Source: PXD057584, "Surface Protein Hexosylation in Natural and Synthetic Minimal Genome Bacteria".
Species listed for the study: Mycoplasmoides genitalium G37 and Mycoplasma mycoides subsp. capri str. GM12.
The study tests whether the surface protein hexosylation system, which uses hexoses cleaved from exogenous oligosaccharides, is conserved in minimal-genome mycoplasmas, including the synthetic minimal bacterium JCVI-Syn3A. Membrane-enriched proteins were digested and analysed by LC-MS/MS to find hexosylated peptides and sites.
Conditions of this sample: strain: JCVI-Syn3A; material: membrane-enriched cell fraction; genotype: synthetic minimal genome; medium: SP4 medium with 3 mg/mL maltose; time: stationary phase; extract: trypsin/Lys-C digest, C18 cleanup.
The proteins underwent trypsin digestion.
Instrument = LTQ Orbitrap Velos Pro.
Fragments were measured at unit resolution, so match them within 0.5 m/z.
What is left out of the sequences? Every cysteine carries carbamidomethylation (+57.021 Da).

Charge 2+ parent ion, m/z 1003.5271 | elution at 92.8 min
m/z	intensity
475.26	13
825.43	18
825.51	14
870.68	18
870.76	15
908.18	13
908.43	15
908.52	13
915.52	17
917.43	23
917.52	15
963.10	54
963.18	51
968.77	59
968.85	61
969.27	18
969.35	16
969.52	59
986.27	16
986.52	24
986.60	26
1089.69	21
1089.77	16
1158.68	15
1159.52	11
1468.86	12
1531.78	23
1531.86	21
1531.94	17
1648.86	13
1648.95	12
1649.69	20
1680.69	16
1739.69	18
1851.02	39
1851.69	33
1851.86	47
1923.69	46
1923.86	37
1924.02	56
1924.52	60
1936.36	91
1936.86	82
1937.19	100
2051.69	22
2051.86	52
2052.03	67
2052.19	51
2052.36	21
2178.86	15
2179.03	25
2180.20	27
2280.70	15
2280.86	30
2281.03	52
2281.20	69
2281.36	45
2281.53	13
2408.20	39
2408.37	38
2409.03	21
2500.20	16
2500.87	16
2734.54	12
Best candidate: (-17.03)-QSQVIASGYSSIDVINITK 0.60 / none of these 0.40
Assignments:
475.26	13	y4
825.43	18	?
825.51	14	?
870.68	18	?
870.76	15	?
908.18	13	?
908.43	15	?
908.52	13	?
915.52	17	y8
917.43	23	b9
917.52	15	?
963.10	54	?
963.18	51	?
968.77	59	?
968.85	61	?
969.27	18	?
969.35	16	?
969.52	59	?
986.27	16	?
986.52	24	?
986.60	26	b10-H2O
1089.69	21	y10
1089.77	16	?
1158.68	15	?
1159.52	11	?
1468.86	12	?
1531.78	23	b15
1531.86	21	?
1531.94	17	?
1648.86	13	?
1648.95	12	?
1649.69	20	?
1680.69	16	?
1739.69	18	?
1851.02	39	?
1851.69	33	?
1851.86	47	?
1923.69	46	?
1923.86	37	?
1924.02	56	?
1924.52	60	?
1936.36	91	?
1936.86	82	?
1937.19	100	?
2051.69	22	?
2051.86	52	?
2052.03	67	?
2052.19	51	?
2052.36	21	?
2178.86	15	?
2179.03	25	?
2180.20	27	?
2280.70	15	?
2280.86	30	?
2281.03	52	?
2281.20	69	?
2281.36	45	?
2281.53	13	?
2408.20	39	?
2408.37	38	?
2409.03	21	?
2500.20	16	?
2500.87	16	?
2734.54	12	?